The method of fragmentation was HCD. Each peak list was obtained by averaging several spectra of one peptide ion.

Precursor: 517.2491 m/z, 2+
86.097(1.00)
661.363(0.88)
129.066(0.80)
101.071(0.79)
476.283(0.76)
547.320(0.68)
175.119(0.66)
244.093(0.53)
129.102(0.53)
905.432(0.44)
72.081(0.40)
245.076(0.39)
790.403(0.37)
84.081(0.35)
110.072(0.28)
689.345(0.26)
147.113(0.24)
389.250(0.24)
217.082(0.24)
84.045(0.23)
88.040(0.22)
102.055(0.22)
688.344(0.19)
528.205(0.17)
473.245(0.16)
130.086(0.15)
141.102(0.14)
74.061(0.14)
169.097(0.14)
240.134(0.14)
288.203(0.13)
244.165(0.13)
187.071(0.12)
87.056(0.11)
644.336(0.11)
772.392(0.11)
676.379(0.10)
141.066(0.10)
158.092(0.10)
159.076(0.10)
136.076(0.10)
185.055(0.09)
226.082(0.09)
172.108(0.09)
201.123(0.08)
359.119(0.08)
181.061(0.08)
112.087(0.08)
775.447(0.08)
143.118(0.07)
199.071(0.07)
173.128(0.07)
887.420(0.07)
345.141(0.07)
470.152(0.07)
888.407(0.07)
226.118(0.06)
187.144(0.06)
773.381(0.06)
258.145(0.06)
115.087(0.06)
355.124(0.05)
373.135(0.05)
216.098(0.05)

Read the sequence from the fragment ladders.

The precursor is at m/z 517.2491, its charge is 2+, and its neutral mass is 1032.484 Da.

y ladder, read from the C-terminal end, beginning with water plus a proton (19.018):
y1 175.119: +156.101 = R
y2 288.203: +113.084 = L/I
y3 389.250: +101.047 = T
y4 476.283: +87.033 = S
y5 547.320: +71.037 = A
y6 661.363: +114.043 = N
y7 790.403: +129.040 = E
y8 905.432: +115.029 = D
From the end of the y ladder to the whole peptide (MH+): 128.06 = perhaps Q, or A + G (order unknown)

b series | from N-terminus | start H+ (1.007):
b(n) 129.066: +128.059 = perhaps Q, or A + G (order unknown)
b(n) 244.093: +115.027 = D
b(n) 373.135: +129.042 = E

The steps fix <128.059>DENASTLR, where a mass stands for residues that they leave open. Any L could be I.

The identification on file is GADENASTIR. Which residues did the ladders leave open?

Gap 128.059 -> GA (128.059)
Whole peptide: calculated 1032.484 Da, measured 1032.484.

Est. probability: 0.99
Fragment assignments: {"74.061": "immonium T", "84.045": "immonium E-H2O", "86.097": "immonium L/I", "87.056": "immonium N", "88.040": "immonium D", "101.071": "a2", "102.055": "immonium E", "112.087": "immonium R-NH3", "129.066": "b2", "141.066": "int. AS-H2O", "158.092": "y1-NH3", "159.076": "int. AS", "175.119": "y1", "187.071": "int. AD", "216.098": "a3", "217.082": "int. DE-CO", "226.082": "b3-H2O", "244.093": "b3", "245.076": "int. DE", "288.203": "y2", "345.141": "a4", "355.124": "b4-H2O", "359.119": "int. DEN", "373.135": "b4", "389.250": "y3", "470.152": "b5-NH3", "476.283": "y4", "547.320": "y5", "644.336": "y6-NH3", "661.363": "y6", "772.392": "y7-H2O", "773.381": "y7-NH3", "790.403": "y7", "887.420": "y8-H2O", "888.407": "y8-NH3", "905.432": "y8"}